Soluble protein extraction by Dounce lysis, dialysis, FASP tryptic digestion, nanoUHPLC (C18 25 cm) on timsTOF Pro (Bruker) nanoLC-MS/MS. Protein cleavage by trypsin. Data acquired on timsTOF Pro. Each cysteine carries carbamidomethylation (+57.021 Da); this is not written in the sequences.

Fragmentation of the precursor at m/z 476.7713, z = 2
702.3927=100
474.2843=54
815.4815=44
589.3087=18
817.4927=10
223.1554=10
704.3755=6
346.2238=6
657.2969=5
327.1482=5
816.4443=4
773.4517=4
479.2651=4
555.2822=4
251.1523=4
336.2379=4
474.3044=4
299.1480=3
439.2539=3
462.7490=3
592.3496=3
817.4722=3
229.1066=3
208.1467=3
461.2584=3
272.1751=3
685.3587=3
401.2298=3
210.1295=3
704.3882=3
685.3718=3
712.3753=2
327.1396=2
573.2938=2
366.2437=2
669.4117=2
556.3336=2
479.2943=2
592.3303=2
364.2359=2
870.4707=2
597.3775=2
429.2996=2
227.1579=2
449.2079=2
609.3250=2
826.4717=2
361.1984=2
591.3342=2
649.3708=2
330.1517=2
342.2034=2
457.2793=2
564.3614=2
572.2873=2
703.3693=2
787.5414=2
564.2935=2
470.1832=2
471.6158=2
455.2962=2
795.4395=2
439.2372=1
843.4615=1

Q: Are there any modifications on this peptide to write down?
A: No, none to report.

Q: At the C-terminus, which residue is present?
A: Arginine, R.

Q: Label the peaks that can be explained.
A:
361.20 y2
474.28 y3
589.31 y4
702.39 y5
815.48 y6
251.15 b2
364.24 b3
479.27 b4
592.35 b5
572.29 y4-17
685.37 y5-17
346.22 b3-18
461.26 b4-18
223.16 a2
336.24 a3
342.20 int(IID)

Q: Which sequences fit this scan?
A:
- HIIDLWR (prob. 99%)

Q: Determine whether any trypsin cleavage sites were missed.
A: Missed cleavages: none.

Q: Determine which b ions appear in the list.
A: b2, b3, b4 and b5.